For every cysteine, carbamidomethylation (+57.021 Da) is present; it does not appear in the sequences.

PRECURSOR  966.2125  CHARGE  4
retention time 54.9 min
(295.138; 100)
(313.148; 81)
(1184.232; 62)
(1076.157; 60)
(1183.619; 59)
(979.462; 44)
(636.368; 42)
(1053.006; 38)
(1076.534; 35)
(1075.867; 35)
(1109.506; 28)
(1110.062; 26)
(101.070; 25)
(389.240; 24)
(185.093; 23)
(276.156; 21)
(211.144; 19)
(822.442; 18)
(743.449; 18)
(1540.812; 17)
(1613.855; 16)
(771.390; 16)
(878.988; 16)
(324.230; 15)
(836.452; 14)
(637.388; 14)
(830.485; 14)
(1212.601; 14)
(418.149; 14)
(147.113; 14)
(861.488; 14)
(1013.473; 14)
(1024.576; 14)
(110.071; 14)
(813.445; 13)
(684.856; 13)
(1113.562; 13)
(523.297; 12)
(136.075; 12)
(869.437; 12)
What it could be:
1. PSQPLLPQHSSLETQLFCEQGDGGTEGHSPSGILEK with an M+1 precursor | 85%
Formula: C165H258N46O59S
Bonds covered: 9 of 35
Protein match: Band 3 anion transport protein (SLC4A1, P02730)
Location: 184-219
Neutral mass: 3860.821 Da (M+1 peak)
Fragment assignments:
(295.138; 100) = b3-H2O
(313.148; 81) = b3
(1184.232; 62) = ?
(1076.157; 60) = ?
(1183.619; 59) = ?
(979.462; 44) = ?
(636.368; 42) = b6
(1053.006; 38) = ?
(1076.534; 35) = ?
(1075.867; 35) = ?
(1109.506; 28) = y21(2+)
(1110.062; 26) = ?
(101.070; 25) = imm(Q)
(389.240; 24) = y3
(185.093; 23) = b2
(276.156; 21) = y2
(211.144; 19) = ?
(822.442; 18) = ?
(743.449; 18) = ?
(1540.812; 17) = ?
(1613.855; 16) = ?
(771.390; 16) = ?
(878.988; 16) = ?
(324.230; 15) = int(PLL)
(836.452; 14) = ?
(637.388; 14) = ?
(830.485; 14) = ?
(1212.601; 14) = ?
(418.149; 14) = ?
(147.113; 14) = y1
(861.488; 14) = b8
(1013.473; 14) = ?
(1024.576; 14) = ?
(110.071; 14) = imm(H)
(813.445; 13) = y8-NH3
(684.856; 13) = ?
(1113.562; 13) = ?
(523.297; 12) = b5
(136.075; 12) = ?
(869.437; 12) = ?

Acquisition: The sample under study is from Homo sapiens. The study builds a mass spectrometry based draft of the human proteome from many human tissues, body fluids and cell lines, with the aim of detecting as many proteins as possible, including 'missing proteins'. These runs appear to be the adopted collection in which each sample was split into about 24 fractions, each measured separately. Tandem mass spectra were obtained by HCD.